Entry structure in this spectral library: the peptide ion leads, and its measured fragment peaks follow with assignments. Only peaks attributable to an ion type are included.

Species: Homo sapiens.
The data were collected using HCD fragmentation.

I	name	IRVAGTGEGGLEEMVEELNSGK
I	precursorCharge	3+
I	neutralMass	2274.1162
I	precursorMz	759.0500
idx|mz|abundance|assignment
1|776.386|1000|y7
2|898.486|771|b10
3|875.458|658|y8
4|405.214|409|y4
5|647.344|368|y6
6|1011.571|362|b11
7|1006.499|338|y9
8|291.170|291|y3
9|518.301|281|y5
10|1269.658|275|b13
11|1135.548|266|y10
12|1140.617|226|b12
13|784.440|209|b8
14|259.096|208|int EE
15|1264.588|166|y11
16|983.576|162|a11
17|841.462|153|b9
18|635.335|122|b13(2+)
19|204.137|111|y2
20|143.120|110|int VA-CO
21|1400.711|105|b14
22|171.115|94|int VA
23|655.402|89|b7
24|241.084|80|int EE-H2O
25|243.137|78|int LE
26|388.188|77|y4-NH3
27|440.305|77|b4
28|228.137|76|int LN
29|449.746|75|b10(2+)
30|129.104|74|y1-H2O
31|870.492|72|a10
32|570.812|70|b12(2+)
33|598.374|64|b6
34|147.115|62|y1
35|358.167|61|int VEE
36|1118.526|59|y10-NH3
37|229.121|57|int VE
38|1246.583|53|y11-H2O
39|626.322|53|b13-H2O(2+)
40|253.169|52|b2-NH3
41|629.334|51|y6-H2O
42|187.074|51|int GE
43|440.744|50|b10-H2O(2+)
44|270.195|49|b2
45|561.809|45|b12-H2O(2+)
46|880.468|45|b10-H2O
END
Conf.: 99%

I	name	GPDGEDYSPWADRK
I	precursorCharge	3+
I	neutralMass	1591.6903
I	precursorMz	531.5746
idx|mz|abundance|assignment
1|772.416|1000|y6
2|489.282|702|y4
3|386.711|593|y6(2+)
4|675.362|567|y5
5|127.088|510|a2
6|303.216|398|y2
7|136.077|360|immonium Y
8|155.083|278|b2
9|859.449|266|y7
10|270.110|236|b3
11|129.103|210|y1-H2O
12|159.093|181|immonium W
13|213.088|175|int PD
14|662.307|171|y11(2+)
15|302.101|166|int DGE
16|284.142|166|int PW
17|256.146|158|int PW-CO
18|251.105|150|int YS
19|719.821|150|y12(2+)
20|514.182|134|int PDGED
21|147.114|133|y1
22|418.245|114|y3
23|430.228|109|y7(2+)
24|1022.514|100|y8
25|417.129|96|int DGED
26|511.760|94|y8(2+)
27|470.206|92|int PWAD
28|571.205|90|b6
29|187.073|88|int GE
30|130.087|81|y1-NH3
31|755.396|74|y6-NH3
32|279.099|69|int DY
33|553.190|68|b6-H2O
34|626.307|67|int PWADR
35|1137.531|61|y9
36|284.091|56|int DGE-H2O
37|754.406|55|y6-H2O
38|245.077|54|int ED
39|152.112|54|y2(2+)
40|343.173|53|int ADR
41|569.776|53|y9(2+) isotope
42|569.274|52|y9(2+)
43|185.094|51|int SP
END
Conf.: 99%

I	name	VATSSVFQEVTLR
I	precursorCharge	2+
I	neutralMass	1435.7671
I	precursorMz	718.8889
idx|mz|abundance|assignment
1|892.487|1000|y7
2|745.418|347|y6
3|1078.588|320|y9
4|991.553|297|y8
5|1165.617|279|y10
6|171.112|239|b2
7|617.361|225|y5
8|1266.666|190|y11
9|389.250|159|y3
10|488.318|157|y4
11|120.081|127|immonium F
12|143.118|126|a2
13|428.213|115|b5-H2O
14|175.119|102|y1
15|258.108|101|int QE
16|272.160|87|b3
17|357.177|74|int QEV
18|341.182|67|b4-H2O
19|171.076|65|int TS-H2O
20|240.097|56|int QE-H2O
21|288.203|55|y2
22|254.149|50|b3-H2O
23|446.225|45|b5
24|728.394|38|y6-NH3
25|1337.703|37|y12
26|527.282|36|b6-H2O
27|189.087|34|int TS
28|446.748|32|y7(2+)
29|173.092|32|int AT
30|875.466|30|y7-NH3
31|438.235|28|y7-NH3(2+)
32|530.794|25|y9-H2O(2+)
33|215.139|25|int TL
34|624.830|25|y11-H2O(2+)
END
Conf.: 99%